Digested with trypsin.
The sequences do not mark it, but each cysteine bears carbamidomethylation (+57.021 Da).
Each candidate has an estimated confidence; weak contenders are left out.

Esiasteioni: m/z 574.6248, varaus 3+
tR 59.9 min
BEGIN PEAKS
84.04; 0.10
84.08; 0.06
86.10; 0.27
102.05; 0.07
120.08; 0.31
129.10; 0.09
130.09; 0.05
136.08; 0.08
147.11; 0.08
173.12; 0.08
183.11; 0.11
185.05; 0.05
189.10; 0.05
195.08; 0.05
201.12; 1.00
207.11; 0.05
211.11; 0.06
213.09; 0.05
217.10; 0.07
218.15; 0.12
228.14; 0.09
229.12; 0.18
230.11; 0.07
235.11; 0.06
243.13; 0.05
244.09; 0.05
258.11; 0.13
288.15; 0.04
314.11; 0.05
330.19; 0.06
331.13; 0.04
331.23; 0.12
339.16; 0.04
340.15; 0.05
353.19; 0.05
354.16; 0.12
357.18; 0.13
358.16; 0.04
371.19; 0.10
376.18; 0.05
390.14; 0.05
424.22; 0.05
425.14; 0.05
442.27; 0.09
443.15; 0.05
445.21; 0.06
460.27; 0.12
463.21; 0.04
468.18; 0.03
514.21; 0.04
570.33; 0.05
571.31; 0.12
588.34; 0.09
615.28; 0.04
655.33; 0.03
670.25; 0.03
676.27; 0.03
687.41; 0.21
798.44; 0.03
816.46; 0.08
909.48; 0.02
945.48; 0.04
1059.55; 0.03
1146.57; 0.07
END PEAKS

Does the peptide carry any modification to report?
None to report.

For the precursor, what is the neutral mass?
In daltons, 1720.853, from (m/z − 1.00728) × 3.

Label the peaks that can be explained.
| m/z | ion |
|---|---|
| 84.04 | Imm-E-H2O |
| 84.08 | Imm-K-NH3 |
| 86.10 | Imm-L/I |
| 102.05 | Imm-E |
| 120.08 | Imm-F |
| 129.10 | y1-H2O |
| 130.09 | y1-NH3 |
| 147.11 | y1 |
| 201.12 | a2 |
| 207.11 | internal FS-CO |
| 211.11 | b2-H2O |
| 217.10 | internal FS-H2O |
| 218.15 | y2 |
| 229.12 | b2 |
| 230.11 | internal QE-CO |
| 235.11 | internal FS |
| 244.09 | internal NE |
| 258.11 | internal QE |
| 288.15 | internal SLS |
| 331.13 | internal SNE |
| 331.23 | y3 |
| 358.16 | internal EEV |
| 371.19 | internal QEL |
| 376.18 | b3 |
| 442.27 | y4-H2O |
| 445.21 | b4-H2O |
| 460.27 | y4 |
| 463.21 | b4 |
| 570.33 | y5-H2O |
| 571.31 | y5-NH3 |
| 588.34 | y5 |
| 687.41 | y6 |
| 798.44 | y7-H2O |
| 816.46 | y7 |
| 945.48 | y8 |
| 1059.55 | y9 |
| 1146.57 | y10 |

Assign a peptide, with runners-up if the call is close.
DIFSLSNEEVQELAK
Posterior probability: 99%

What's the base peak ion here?
The ion a2 accounts for m/z 201.12: the first 2 residues (DI), charge 1+, minus CO.

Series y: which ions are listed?
y1, y2, y3, y4, y5, y6, y7, y8, y9 and y10.

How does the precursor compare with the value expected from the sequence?
Theoretical m/z 574.6246; mass error +0.4 ppm.